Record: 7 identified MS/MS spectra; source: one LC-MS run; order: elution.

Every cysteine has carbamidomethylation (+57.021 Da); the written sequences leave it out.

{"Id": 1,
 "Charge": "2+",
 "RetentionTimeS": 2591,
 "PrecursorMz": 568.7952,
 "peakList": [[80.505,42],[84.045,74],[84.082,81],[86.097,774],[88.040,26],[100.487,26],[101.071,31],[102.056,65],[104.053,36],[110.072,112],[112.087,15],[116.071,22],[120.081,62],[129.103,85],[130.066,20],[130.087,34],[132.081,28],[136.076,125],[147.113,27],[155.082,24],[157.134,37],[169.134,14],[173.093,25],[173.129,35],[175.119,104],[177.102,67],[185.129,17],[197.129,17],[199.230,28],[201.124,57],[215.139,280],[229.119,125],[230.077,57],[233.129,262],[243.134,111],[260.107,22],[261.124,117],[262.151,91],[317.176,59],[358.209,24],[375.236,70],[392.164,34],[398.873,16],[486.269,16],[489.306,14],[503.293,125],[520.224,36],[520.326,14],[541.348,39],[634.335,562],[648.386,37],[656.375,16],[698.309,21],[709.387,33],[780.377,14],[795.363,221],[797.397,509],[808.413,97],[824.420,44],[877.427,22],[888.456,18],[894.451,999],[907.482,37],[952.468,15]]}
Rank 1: IEPYMQLSR, 99%
Mass error: +5.5 ppm; Intensity explained: 74%; Bonds covered: 7 of 8; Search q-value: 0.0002
Annotation:
- y7, 894.45
- L/I immonium, 86.10
- y5, 634.34
- y6, 797.40
- a2, 215.14
- PY-CO internal, 233.13
- y4, 503.29
- Y immonium, 136.08
- PY internal, 261.12
- b2, 243.13
- y1, 175.12
- y2, 262.15
- E-H2O immonium, 84.05
- y3, 375.24
- E immonium, 102.06
- LS internal, 201.12
- M immonium, 104.05
- PYMQ internal, 520.22
- LS-CO internal, 173.13
- PYM internal, 392.16
- Q immonium, 101.07
- y3-NH3, 358.21
- y7-NH3, 877.43
- MQ internal, 260.11
- y4-NH3, 486.27
- R-NH3 immonium, 112.09
- y6-NH3, 780.38

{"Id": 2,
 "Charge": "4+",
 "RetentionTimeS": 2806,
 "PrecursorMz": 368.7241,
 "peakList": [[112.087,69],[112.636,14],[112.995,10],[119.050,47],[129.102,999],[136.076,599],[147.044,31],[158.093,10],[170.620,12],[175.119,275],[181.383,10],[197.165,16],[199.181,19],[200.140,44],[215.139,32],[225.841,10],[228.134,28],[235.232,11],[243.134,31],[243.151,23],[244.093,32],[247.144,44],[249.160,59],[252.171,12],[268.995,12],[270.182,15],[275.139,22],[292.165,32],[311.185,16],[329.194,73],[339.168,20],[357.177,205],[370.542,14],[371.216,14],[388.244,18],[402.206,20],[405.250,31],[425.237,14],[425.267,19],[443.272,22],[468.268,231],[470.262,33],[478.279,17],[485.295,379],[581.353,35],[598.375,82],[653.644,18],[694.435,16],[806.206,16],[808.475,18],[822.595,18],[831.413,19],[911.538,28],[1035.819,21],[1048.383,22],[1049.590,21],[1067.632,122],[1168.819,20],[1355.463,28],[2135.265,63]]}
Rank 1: LYKIENLLPGRR, 90%
Mass error: +0.1 ppm; Intensity explained: 58%; Bonds covered: 5 of 11; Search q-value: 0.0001
Annotation:
- Y immonium, 136.08
- y4, 485.30
- y1, 175.12
- y4-NH3, 468.27
- IEN internal, 357.18
- y9, 1067.63
- y5, 598.38
- R-NH3 immonium, 112.09
- a2, 249.16
- NL-CO internal, 200.14
- y5-NH3, 581.35
- IENL internal, 470.26
- EN internal, 244.09
- IE-CO internal, 215.14
- YK internal, 292.17
- b3, 405.25
- IE internal, 243.13
- NL internal, 228.13
- y4 2+, 243.15
- IEN-H2O internal, 339.17
- y3, 388.24
- y7-NH3, 808.48
- y6-NH3, 694.44
- PGR internal, 311.19
- y3-NH3, 371.22
- y1-NH3, 158.09

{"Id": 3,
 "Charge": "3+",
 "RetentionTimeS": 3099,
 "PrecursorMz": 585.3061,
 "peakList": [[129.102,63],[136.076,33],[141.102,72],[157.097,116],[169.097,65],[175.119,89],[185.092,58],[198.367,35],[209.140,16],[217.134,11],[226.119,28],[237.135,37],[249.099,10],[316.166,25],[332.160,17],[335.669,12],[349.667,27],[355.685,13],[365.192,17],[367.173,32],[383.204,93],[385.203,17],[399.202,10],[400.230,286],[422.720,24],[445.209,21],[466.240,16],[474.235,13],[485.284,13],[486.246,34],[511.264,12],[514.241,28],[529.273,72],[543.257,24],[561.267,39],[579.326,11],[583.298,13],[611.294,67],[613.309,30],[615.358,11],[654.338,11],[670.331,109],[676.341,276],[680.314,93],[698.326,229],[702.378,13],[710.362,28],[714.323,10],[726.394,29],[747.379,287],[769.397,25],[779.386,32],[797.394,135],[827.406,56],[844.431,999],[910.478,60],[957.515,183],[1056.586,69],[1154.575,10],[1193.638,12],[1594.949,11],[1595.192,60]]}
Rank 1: SPFTQHVLPAFEPQR, 99%
Mass error: +1.0 ppm; Intensity explained: 90%; Bonds covered: 11 of 14; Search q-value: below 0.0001
Annotation:
- y7, 844.43
- y6, 747.38
- y3, 400.23
- y5, 676.34
- b6, 698.33
- y8, 957.52
- b7, 797.39
- a2, 157.10
- a6, 670.33
- b6-H2O, 680.31
- y3-NH3, 383.20
- y1, 175.12
- y4, 529.27
- PA-CO internal, 141.10
- y9, 1056.59
- PFTQH internal, 611.29
- PA internal, 169.10
- b8, 910.48
- b2, 185.09
- y7-NH3, 827.41
- b5, 561.27
- HV internal, 237.14
- TQH internal, 367.17
- b7-H2O, 779.39
- FTQH internal, 514.24
- PQ internal, 226.12
- PFTQHV internal, 710.36
- b6 2+, 349.67
- a7, 769.40
- PAF internal, 316.17
- b5-H2O, 543.26
- y7 2+, 422.72
- PAFE internal, 445.21
- b3, 332.16
- QHV internal, 365.19
- TQHV internal, 466.24
- HV-CO internal, 209.14
- PFTQ internal, 474.24
- y10, 1193.64
- y4-H2O, 511.26
- b7 2+, 399.20

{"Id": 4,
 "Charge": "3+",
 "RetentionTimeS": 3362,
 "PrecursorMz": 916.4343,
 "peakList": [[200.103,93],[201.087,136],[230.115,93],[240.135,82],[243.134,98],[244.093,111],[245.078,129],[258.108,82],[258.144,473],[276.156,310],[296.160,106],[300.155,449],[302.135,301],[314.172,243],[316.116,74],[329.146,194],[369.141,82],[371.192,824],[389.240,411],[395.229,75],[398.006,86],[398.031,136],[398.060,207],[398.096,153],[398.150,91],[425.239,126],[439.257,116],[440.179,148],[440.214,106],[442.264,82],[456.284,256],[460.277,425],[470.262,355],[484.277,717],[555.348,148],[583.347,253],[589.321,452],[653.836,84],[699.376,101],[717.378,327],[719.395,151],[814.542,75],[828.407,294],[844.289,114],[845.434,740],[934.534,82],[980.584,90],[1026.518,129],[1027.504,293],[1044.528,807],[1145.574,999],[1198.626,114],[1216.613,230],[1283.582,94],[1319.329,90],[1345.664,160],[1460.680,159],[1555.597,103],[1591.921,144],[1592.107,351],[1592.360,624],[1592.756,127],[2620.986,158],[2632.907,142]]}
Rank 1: GIEALVSSADENTDEATQAQQEAIEK, 99%
Mass error: +1.1 ppm; Intensity explained: 72%; Bonds covered: 15 of 25; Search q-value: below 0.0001
Annotation:
- y10, 1145.57
- b4, 371.19
- y9, 1044.53
- y7, 845.43
- b5, 484.28
- y2-H2O, 258.14
- y5, 589.32
- b3, 300.16
- y4, 460.28
- y3, 389.24
- y6, 717.38
- y2, 276.16
- EAT internal, 302.14
- y7-NH3, 828.41
- y9-NH3, 1027.50
- a5, 456.28
- b6, 583.35
- IEA internal, 314.17
- y11, 1216.61
- QEA internal, 329.15
- y12, 1345.66
- y13, 1460.68
- a6, 555.35
- EA internal, 201.09
- y9-H2O, 1026.52
- DE internal, 245.08
- y11-H2O, 1198.63
- EN internal, 244.09
- IEA-H2O internal, 296.16
- y6-H2O, 699.38
- IE internal, 243.13
- QA internal, 200.10
- TQ internal, 230.12
- y4-H2O, 442.26
- QE internal, 258.11
- ADE internal, 316.12

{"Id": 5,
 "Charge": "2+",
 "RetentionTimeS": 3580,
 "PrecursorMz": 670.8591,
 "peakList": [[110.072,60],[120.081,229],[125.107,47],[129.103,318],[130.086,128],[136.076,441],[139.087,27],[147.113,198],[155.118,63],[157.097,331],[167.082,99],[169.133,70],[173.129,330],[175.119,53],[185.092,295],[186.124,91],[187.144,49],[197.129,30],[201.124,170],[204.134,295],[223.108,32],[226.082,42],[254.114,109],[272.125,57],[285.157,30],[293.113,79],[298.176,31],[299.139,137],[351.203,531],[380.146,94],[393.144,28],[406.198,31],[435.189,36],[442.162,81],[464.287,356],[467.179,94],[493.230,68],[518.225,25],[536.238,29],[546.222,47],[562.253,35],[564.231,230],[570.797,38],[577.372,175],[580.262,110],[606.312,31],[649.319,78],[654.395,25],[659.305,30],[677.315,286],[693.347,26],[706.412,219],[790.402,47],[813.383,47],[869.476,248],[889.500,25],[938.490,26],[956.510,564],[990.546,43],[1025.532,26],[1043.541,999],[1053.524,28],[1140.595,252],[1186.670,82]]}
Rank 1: LSPSSYEIIFGK, 99%
Mass error: +1.0 ppm; Intensity explained: 84%; Bonds covered: 10 of 11; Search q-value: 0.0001
Annotation:
- y9, 1043.54
- y8, 956.51
- y3, 351.20
- Y immonium, 136.08
- y4, 464.29
- SP-CO internal, 157.10
- a2, 173.13
- y1-H2O, 129.10
- SP internal, 185.09
- y2, 204.13
- PSSYEI internal, 677.32
- y10, 1140.60
- y7, 869.48
- PSSYE internal, 564.23
- F immonium, 120.08
- y6, 706.41
- y1, 147.11
- y5, 577.37
- b2, 201.12
- y1-NH3, 130.09
- SPS-H2O internal, 254.11
- SP-H2O internal, 167.08
- SSYE internal, 467.18
- SYE internal, 380.15
- y2-H2O, 186.12
- YE internal, 293.11
- SYEI internal, 493.23
- SPS internal, 272.13
- y10 2+, 570.80
- PSSY internal, 435.19
- YEI internal, 406.20
- b3, 298.18
- y9-H2O, 1025.53
- y8-H2O, 938.49
Apparently also in the isolation window: YYDLLGVPVTATEAEIKK/3 at m/z 670.70, with b3 442.16, y8 889.50, y9 990.55, y11 1186.67

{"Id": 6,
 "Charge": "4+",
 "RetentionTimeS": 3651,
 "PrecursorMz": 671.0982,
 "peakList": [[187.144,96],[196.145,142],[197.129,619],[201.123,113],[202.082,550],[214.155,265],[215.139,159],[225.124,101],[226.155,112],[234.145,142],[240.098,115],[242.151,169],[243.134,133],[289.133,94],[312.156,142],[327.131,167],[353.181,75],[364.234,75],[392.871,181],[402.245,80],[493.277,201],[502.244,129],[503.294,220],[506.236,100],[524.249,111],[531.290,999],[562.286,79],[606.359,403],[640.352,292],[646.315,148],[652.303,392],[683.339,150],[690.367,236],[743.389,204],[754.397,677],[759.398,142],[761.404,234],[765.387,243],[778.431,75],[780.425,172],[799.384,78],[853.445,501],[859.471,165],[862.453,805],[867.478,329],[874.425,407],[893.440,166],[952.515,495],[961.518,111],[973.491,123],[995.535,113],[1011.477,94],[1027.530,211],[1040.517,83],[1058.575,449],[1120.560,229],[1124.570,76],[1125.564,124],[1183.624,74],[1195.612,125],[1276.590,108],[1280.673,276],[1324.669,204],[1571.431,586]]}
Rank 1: QIELCKLEETLEAEQLNHTNLR, 90%
Mass error: +5.5 ppm; Intensity explained: 19%; Bonds covered: 10 of 21; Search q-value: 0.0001
Annotation:
- y6, 754.40
- y7, 867.48
- y5, 640.35
- a2, 214.16
- y4, 503.29
- y11, 1324.67
- b2, 242.15
- y10, 1195.61
- b9-H2O, 1125.56
- y8, 995.54
- b2-NH3, 225.12
- y3, 402.25
- y9, 1124.57
- b3-H2O, 353.18
Apparently also in the isolation window: DHASIQIQFVDLDPTTGR/3 at m/z 671.67, with b5 524.25, y5 531.29, y6 646.32, b6 652.30, y7 759.40, b7 765.39, y8 874.43, b8 893.44, y9 973.49, b9 1040.52, y10 1120.56

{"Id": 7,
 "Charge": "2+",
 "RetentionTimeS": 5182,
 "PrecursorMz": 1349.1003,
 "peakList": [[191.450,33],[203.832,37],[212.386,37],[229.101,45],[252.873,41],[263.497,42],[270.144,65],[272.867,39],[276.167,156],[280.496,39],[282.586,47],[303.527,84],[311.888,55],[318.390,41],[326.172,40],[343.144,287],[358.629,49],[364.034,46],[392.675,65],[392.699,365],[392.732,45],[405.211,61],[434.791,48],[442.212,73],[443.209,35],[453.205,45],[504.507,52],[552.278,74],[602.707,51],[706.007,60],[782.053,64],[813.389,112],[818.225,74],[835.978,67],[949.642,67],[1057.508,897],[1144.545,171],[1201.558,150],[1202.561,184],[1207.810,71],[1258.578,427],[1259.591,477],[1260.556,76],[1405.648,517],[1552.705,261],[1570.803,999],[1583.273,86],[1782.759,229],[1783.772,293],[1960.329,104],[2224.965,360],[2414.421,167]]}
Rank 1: STVGEPMNVDDFFGGSPFGGFFETR, 90%
Mass error: +0.3 ppm; Intensity explained: 55%; Bonds covered: 11 of 24; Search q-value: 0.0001
Annotation:
- y9, 1057.51
- y13, 1405.65
- y12 isotope, 1259.59
- y12, 1258.58
- y16 isotope, 1783.77
- PMN internal, 343.14
- y14, 1552.71
- y16, 1782.76
- y11 isotope, 1202.56
- y10, 1144.55
- y2, 276.17
- y11, 1201.56
- y7, 813.39
- y4, 552.28
- PMNV internal, 442.21
- b3-H2O, 270.14
- y3, 405.21

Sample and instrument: The sample material stems from Schistosoma mansoni. Experimental condition: material: esophageal fragment; time: adult, 45 days after mouse infection. Proteins were digested with trypsin.